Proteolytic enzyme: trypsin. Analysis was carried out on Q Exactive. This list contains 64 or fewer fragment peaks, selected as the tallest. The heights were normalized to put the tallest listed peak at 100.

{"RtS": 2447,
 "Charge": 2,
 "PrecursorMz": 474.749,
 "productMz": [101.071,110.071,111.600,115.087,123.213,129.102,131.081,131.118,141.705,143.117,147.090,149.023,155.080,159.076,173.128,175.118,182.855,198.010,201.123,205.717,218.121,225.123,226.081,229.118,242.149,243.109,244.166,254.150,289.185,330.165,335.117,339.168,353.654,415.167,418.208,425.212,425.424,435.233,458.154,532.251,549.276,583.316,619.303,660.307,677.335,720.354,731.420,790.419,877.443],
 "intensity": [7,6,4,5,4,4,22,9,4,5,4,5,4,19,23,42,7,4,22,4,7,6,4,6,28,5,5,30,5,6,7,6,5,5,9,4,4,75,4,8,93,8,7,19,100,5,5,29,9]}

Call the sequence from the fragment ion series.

The precursor sits at m/z 474.749 with charge 2+, so the neutral mass is 947.483 Da.

In the y series, reading runs from the C-terminus and begins at water plus a proton (19.018):
y1 175.118: +156.100 = R
y3 435.233: +260.115 = a mass that would fit L/I + M(+15.99), or P + Y
y4 549.276: +114.043 = N
y5 677.335: +128.059 = Q
y6 790.419: +113.084 = L/I
y7 877.443: +87.024 = S
From the last y ion to the intact peptide (MH+): 71.05 = A

The steps fix ASLQN(260.115 Da)R, where a mass stands for residues that they leave open. I and L are not distinguished.

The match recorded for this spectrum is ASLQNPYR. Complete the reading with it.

Gap 260.115 -> PY (260.116)
The whole peptide comes to 947.482 Da, against 947.483 measured.

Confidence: confident, 99%
Marked peaks: y5 677.335; y4 549.276; y3 435.233; y1 175.118; b3-H2O 254.150; y6 790.419; internal LQ 242.149; internal SL-CO 173.128; internal SL 201.123; a2 131.081; b2 159.076; y5-NH3 660.307; y3-NH3 418.208; y7 877.443; y4-NH3 532.251; imm(Q) 101.071; y5^2 339.168; internal QN 243.109; a3 244.166